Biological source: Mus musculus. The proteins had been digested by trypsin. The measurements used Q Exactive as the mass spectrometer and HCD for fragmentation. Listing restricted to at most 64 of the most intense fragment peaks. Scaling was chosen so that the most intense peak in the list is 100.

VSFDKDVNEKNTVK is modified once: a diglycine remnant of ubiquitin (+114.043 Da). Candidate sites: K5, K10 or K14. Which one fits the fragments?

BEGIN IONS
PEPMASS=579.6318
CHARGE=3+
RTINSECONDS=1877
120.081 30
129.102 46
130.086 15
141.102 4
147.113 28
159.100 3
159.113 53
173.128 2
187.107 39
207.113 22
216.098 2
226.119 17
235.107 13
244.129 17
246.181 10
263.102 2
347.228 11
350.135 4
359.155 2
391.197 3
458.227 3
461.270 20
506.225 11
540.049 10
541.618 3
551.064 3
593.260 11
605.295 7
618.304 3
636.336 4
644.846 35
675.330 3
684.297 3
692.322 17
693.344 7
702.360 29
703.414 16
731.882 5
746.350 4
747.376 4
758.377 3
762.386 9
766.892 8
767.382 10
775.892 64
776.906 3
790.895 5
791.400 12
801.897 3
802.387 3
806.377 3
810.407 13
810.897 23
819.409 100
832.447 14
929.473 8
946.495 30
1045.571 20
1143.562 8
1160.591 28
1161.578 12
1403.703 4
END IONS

Ion(s) y1+ at 147.113, y2+ at 246.181 and y3+ at 347.228: match for K10, no match for K14. Checked against y7+ at 946.495, y8+ at 1045.571 and y9+ at 1160.591: K10 fits, no fit for K5. The location is K10: VSFDKDVNEK(+114.04)NTVK.

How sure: confident
Fragment matches: y1+ (147.113), y2+ (246.181), y3+ (347.228), y4+ (461.270), y5+ (703.414), y6+ (832.447), y7+ (946.495), y8+ (1045.571), y9+ (1160.591), y10++ (644.846), y11+ (1403.703), y11++ (702.360), y12++ (775.892), y13++ (819.409), b2+ (187.107), b6+ (692.322), b7+ (791.400), b12++ (746.350), y1-H2O+ (129.102), y1-NH3+ (130.086), y7-NH3+ (929.473), y9-NH3+ (1143.562), y10-NH3++ (636.336), y12-H2O++ (766.892), y12-NH3++ (767.382), y13-H2O++ (810.407), y13-NH3++ (810.897), a2+ (159.113), internal SF-CO (207.113), internal NT (216.098), internal SF (235.107), internal DK (244.129), internal FD (263.102), internal SFD (350.135), internal DKD (359.155), internal FDK (391.197), internal DKDV (458.227), internal FDKD (506.225), F immonium (120.081)